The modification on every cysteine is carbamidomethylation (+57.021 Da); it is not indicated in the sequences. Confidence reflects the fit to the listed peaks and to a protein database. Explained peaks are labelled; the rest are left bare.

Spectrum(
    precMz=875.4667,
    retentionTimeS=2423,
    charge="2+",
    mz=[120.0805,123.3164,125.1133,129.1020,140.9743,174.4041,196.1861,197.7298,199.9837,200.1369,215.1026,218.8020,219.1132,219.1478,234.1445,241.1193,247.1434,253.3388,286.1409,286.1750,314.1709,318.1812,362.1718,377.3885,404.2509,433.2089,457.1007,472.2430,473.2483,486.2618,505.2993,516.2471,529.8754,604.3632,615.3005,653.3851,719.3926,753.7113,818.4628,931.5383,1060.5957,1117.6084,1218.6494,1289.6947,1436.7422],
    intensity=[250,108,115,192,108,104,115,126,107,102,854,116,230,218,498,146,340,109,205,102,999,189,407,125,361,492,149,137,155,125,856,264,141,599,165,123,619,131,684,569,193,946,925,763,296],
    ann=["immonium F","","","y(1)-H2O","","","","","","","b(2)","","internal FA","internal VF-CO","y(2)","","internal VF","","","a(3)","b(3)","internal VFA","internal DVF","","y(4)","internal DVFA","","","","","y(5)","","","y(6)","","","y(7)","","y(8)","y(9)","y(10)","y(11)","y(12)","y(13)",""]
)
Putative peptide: VDVFATGEIVDVTGISK
Assignment confidence: 99%
Other possibilities: none found
Modified residues: none; Explained intensity: 78%; Cleavages seen: 13 of 16; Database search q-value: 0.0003; Observed mass: 1748.919 Da

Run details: The proteins were cleaved with trypsin. Instrument: Q Exactive HF; fragmentation: HCD.